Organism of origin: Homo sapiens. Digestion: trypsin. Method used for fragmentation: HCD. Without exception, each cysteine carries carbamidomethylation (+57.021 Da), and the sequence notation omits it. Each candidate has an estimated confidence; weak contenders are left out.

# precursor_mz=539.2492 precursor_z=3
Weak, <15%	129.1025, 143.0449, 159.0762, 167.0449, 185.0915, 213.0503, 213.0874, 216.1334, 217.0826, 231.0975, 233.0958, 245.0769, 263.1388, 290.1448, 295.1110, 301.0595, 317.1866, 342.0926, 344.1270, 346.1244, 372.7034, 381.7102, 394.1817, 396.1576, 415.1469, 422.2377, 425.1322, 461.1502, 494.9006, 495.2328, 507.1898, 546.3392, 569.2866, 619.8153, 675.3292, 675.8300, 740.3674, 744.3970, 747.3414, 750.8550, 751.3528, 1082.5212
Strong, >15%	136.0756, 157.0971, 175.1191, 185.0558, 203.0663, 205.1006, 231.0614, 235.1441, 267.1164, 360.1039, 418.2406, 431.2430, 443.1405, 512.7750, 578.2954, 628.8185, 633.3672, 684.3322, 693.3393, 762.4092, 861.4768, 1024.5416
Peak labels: 175.12 y1 +R, 290.14 y2 +D, 418.24 y3 +K, 546.34 y4 +K, 633.37 y5 +S, 317.19 y5^2+, 762.41 y6 +E, 381.71 y6^2+, 861.48 y7 +V, 431.24 y7^2+, 1024.54 y8 +Y, 512.78 y8^2+, 578.30 y9^2+ +M, 628.82 y10^2+ +T, 693.34 y11^2+ +E, 750.86 y12^2+ +D, 231.06 b2 +DD, 360.10 b3 +E, 461.15 b4 +T, 744.40 y6-H2O, 372.70 y6-H2O^2+, 422.24 y7-H2O^2+, 569.29 y9-H2O^2+, 619.82 y10-H2O^2+, 684.33 y11-H2O^2+, 213.05 b2-H2O, 342.09 b3-H2O, 443.14 b4-H2O, 203.07 a2, 205.10 int. TM-CO, 213.09 int. ET-H2O, 216.13 int. SK, 217.08 int. ES, 231.10 int. ET, 233.10 int. TM, 235.14 int. YV-CO, 245.08 int. DE, 263.14 int. YV, 267.12 int. MY-CO, 295.11 int. MY, 346.12 int. DET, 394.18 int. MYV, 396.16 int. TMY, 136.08 imm(Y), 751.35 y12^2+ isotope
Putative IDs: {"DDETMYVESKKDR": "99%"}
Elemental formula: C66H106N18O27S
Precursor mass error: +3.8 ppm
Bonds covered: 12 of 12
Neutral mass: 1614.726 Da